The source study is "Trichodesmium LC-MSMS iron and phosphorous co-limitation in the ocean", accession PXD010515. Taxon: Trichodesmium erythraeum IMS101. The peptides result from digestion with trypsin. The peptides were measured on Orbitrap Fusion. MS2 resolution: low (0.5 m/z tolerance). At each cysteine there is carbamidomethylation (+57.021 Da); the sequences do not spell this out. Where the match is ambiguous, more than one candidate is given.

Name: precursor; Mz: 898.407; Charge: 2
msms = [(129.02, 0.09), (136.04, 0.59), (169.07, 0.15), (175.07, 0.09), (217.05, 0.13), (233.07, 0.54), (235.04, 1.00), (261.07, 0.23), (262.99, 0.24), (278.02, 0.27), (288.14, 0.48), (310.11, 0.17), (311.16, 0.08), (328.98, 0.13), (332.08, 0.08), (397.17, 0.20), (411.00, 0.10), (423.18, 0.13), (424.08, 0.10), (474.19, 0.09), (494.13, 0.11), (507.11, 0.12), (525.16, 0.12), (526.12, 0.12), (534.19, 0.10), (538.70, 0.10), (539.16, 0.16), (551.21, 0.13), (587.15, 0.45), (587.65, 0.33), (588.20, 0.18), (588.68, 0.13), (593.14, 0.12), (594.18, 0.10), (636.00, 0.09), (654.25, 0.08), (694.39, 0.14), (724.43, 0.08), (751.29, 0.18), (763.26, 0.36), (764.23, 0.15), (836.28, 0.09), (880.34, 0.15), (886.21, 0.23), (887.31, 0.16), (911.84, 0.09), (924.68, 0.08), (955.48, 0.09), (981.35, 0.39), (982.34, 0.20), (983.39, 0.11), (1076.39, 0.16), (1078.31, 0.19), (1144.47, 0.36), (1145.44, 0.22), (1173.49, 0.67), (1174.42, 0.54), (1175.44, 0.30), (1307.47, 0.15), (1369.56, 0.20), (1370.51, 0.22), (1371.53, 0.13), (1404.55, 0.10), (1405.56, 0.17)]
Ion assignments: y2 = 310.11; y3 = 423.18; y4 = 551.21; y6 = 751.29; y7 = 880.34; y8 = 981.35; y9 = 1144.47; y10 = 1307.47; y10^2 = 654.25; y11 = 1404.55; b2 = 262.99; y1-18 = 129.02; y4-17 = 534.19; a2 = 235.04; Imm-Y = 136.04; y8+i = 982.34; y9+i = 1145.44
Match: DFEPYYTEAEQLYK (confident)
PTMs: none; Calculated mass: 1794.7988 Da; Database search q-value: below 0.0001; Species: Trichodesmium erythraeum